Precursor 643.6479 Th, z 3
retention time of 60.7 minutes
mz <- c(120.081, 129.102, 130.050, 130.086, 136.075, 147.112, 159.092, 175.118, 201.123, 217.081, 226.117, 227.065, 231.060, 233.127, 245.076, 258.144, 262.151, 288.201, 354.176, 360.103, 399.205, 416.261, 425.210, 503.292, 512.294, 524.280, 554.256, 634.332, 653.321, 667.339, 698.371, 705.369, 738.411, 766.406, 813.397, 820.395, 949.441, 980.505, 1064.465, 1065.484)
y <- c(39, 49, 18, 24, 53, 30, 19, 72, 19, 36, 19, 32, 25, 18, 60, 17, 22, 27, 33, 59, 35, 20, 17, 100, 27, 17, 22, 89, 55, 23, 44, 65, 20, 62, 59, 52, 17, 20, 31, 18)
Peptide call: VPQQAELVDEDAMSQIR
Confidence: near certain
Calculated mass: 1927.9309 Da; Precursor error: -4.7 ppm; Share of listed intensity explained: 65%; Protein match: Katanin p80 WD40 repeat-containing subunit B1 (Katnb1, Q8BG40); Order taken from the database: V1-A5
Annotation: y1 = 175.118, int DE-CO = 217.081, int PQ = 226.117, int DE-H2O = 227.065, int DE = 245.076, y2 = 288.201, int PQQ = 354.176, int DED = 360.103, y3 = 416.261, int PQQA = 425.210, y4 = 503.292, b5 = 524.280, int PQQAE = 554.256, y5 = 634.332, b6 = 653.321, int PQQAEL = 667.339, y6 = 705.369, a7 = 738.411, b7 = 766.406, y7 = 820.395, y8 = 949.441, b9 = 980.505, y9 = 1064.465

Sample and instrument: The sample was sourced from Mus musculus. The digesting enzyme was trypsin. Measured on Q Exactive HF (HCD).